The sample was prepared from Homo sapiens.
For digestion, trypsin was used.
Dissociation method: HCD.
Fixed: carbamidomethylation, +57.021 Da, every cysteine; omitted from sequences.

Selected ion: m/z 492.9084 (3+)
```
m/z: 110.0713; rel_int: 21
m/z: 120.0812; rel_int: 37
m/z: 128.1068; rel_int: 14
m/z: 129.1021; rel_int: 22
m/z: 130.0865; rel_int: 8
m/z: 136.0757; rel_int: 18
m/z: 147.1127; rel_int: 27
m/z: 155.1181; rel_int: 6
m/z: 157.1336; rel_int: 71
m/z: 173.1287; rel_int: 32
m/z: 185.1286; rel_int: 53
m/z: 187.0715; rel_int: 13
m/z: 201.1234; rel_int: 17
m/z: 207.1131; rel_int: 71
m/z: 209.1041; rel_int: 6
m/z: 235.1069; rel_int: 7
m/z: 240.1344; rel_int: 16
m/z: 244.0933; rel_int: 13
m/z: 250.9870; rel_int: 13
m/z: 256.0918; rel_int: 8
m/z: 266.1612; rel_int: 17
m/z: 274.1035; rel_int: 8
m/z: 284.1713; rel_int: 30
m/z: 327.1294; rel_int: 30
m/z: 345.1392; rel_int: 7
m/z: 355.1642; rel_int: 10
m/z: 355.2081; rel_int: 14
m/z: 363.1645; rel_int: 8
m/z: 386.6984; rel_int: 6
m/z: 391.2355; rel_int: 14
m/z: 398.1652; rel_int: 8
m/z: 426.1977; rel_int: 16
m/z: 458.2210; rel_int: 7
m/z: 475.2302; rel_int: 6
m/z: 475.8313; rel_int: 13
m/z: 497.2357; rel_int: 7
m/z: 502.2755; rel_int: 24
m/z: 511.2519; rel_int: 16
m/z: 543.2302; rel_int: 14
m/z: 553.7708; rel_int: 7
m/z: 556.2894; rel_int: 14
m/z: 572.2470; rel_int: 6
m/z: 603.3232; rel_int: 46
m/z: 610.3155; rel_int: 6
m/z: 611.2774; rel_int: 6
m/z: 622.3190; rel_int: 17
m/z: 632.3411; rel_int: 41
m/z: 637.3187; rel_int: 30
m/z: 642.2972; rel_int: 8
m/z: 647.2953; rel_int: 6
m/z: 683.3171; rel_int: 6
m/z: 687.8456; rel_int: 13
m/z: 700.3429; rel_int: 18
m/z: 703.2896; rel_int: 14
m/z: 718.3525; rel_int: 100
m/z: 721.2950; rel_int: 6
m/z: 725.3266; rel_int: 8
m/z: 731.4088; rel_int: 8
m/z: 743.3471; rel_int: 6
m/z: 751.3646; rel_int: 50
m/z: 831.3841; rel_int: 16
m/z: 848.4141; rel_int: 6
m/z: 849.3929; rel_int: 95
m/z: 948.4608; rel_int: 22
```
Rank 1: LAADGTVMN[+0.9840]TFAHK, probability 0.99
Modified residues: deamidation on N9
Formula: C64H101N17O21S
Calculated mass: 1475.7079 Da
Precursor error: -3.0 ppm
Backbone bonds with an ion: 11 of 13
Organism: Homo sapiens
Assignments:
147.1127  y1
284.1713  y2
355.2081  y3
502.2755  y4
603.3232  y5
718.3525  y6
849.3929  y7
948.4608  y8
553.7708  y10 2+
611.2774  y11 2+
185.1286  b2
129.1021  y1-H2O
130.0865  y1-NH3
266.1612  y2-H2O
700.3429  y6-H2O
831.3841  y7-H2O
511.2519  b6-H2O
610.3155  b7-H2O
157.1336  a2
173.1287  int. TV-CO
187.0715  int. AD
201.1234  int. TV
209.1041  int. AH
244.0933  int. ADG
256.0918  int. DGT-H2O
274.1035  int. DGT
345.1392  int. ADGT
110.0713  immonium H
120.0812  immonium F